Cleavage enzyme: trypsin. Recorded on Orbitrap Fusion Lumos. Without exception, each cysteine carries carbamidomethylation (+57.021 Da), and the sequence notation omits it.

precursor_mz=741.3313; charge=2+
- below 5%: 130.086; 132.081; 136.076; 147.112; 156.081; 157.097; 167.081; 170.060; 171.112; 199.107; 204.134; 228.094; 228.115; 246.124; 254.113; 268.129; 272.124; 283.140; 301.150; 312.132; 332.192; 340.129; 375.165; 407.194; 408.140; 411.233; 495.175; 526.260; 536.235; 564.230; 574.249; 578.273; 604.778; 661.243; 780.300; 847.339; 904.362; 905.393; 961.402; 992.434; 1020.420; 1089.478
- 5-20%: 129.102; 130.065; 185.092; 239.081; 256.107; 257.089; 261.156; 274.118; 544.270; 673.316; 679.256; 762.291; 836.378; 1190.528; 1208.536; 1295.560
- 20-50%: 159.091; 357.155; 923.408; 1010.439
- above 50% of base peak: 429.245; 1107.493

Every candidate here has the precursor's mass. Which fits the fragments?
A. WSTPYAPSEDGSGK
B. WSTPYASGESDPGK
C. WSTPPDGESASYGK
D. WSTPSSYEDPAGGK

D

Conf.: 0.99
Annotated peaks: 129.102 = y1-18, 130.086 = y1-17, 136.076 = imm(Y), 147.112 = y1, 157.097 = internal PS-28, 159.091 = imm(W), 167.081 = internal PS-18, 171.112 = internal TP-28, 185.092 = internal PS, 199.107 = internal TP, 204.134 = y2, 246.124 = a2, 254.113 = internal PSS-18, 256.107 = b2-18, 261.156 = y3, 272.124 = internal PSS, 274.118 = b2, 283.140 = internal PAGG, 332.192 = y4, 357.155 = b3-18, 375.165 = b3, 408.140 = internal YED, 429.245 = y5, 526.260 = y6-18, 544.270 = y6, 564.230 = internal PSSYE, 604.778 = y12^2+, 673.316 = y7, 679.256 = internal PSSYED, 836.378 = y8, 905.393 = y9-18, 923.408 = y9, 992.434 = y10-18, 1010.439 = y10, 1089.478 = y11-18, 1107.493 = y11, 1190.528 = y12-18, 1208.536 = y12, 1295.560 = y13